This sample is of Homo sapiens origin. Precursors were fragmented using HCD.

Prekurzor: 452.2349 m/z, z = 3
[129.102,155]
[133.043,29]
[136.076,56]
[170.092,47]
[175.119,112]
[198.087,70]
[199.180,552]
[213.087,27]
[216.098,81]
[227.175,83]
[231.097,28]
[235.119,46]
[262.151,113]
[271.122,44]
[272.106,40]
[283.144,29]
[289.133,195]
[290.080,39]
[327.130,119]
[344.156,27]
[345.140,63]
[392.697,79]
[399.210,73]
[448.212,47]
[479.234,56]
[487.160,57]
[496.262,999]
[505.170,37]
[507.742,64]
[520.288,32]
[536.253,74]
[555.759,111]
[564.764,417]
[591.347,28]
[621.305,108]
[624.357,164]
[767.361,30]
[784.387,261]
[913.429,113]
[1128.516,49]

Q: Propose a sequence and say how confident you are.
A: IIGGTEC[Carbamidomethyl]KPHSR
Conf.: 99%

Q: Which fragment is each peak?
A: immonium C(cam) (133.04), y1 (175.12), int. GGT-H2O (198.09), a2 (199.18), int. TE-H2O (213.09), int. GGT (216.10), b2 (227.18), int. TE (231.10), int. PH (235.12), y2 (262.15), int. C[Carbamidomethyl]K (289.13), int. EC[Carbamidomethyl] (290.08), int. GGTE (345.14), y6++ (392.70), y3 (399.21), y7-H2O++ (448.21), y4-NH3 (479.23), y4 (496.26), y8++ (507.74), y9++ (536.25), y10-H2O++ (555.76), y10++ (564.76), y11++ (621.31), y5 (624.36), y6-NH3 (767.36), y6 (784.39), y7 (913.43), y10 (1128.52)